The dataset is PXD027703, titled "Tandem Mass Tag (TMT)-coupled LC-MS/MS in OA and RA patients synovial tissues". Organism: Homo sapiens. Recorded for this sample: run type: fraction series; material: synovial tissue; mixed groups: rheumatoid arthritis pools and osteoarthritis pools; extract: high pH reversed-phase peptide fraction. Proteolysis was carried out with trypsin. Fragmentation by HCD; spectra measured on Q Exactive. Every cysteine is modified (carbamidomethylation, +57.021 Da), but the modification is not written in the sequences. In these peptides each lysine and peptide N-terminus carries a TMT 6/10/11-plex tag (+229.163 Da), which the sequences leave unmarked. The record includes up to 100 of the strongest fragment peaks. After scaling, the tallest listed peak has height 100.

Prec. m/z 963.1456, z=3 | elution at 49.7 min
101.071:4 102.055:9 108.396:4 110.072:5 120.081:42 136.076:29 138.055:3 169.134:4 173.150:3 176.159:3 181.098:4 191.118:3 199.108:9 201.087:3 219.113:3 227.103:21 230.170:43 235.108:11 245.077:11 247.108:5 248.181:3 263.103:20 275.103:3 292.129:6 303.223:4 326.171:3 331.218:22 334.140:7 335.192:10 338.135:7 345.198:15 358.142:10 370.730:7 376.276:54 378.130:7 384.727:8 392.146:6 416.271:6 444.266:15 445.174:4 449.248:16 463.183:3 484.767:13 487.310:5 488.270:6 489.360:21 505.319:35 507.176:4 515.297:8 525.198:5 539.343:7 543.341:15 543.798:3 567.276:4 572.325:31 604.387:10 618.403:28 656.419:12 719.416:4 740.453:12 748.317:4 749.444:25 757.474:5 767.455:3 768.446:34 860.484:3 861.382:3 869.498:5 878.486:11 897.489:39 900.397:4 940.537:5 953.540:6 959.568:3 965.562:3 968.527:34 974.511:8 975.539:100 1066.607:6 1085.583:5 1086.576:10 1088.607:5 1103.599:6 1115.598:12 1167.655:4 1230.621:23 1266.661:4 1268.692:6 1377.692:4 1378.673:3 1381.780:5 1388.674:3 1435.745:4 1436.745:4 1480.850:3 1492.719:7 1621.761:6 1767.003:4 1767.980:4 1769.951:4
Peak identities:
- imm. Q, 101.071
- imm. E, 102.055
- imm. F, 120.081
- imm. Y, 136.076
- int AF-CO, 191.118
- int PE-CO, 199.108
- int EA, 201.087
- int AF, 219.113
- int PE, 227.103
- cleaved tag, 230.170
- int FD-CO, 235.108
- int DE, 245.077
- int FD, 263.103
- int YQ, 292.129
- a1, 303.223
- int PVE, 326.171
- b1, 331.218
- int AFD, 334.140
- int PEM, 358.142
- y1, 376.276
- int DFD, 378.130
- int FDE, 392.146
- int EAFD, 463.183
- a3, 487.310
- y6^2+, 488.270
- y2, 505.319
- int DFDE, 507.176
- int FDFD, 525.198
- int PSGPVE, 567.276
- b4, 572.325
- y3, 618.403
- a6, 740.453
- y4, 749.444
- b6, 768.446
- a7, 869.498
- y5, 878.486
- b7, 897.489
- a8, 940.537
- b8, 968.527
- y6, 975.539
- y7-H2O, 1085.583
- y7-NH3, 1086.576
- y7, 1103.599
- b9, 1115.598
- b10, 1230.621
- y8, 1266.661
- b11, 1377.692
- y9-NH3, 1378.673
- b12, 1492.719
- b13, 1621.761
Peptide call: TPSGPVEAFDFDEYQPEMLEK
Confidence: near certain, 99%
Formula: C125[13C]8H197N25[15N]2O42S
Mass error: +3.8 ppm
Intensity explained: 72%
Bond coverage: 17 of 20
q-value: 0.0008
From protein: Collagen alpha-3(VI) chain (COL6A3, P12111)
Organism: Homo sapiens
Observed mass: 2886.415 Da
Cleavage: one end was not made by the enzyme
Order taken from the database: P2-G4, P5-V6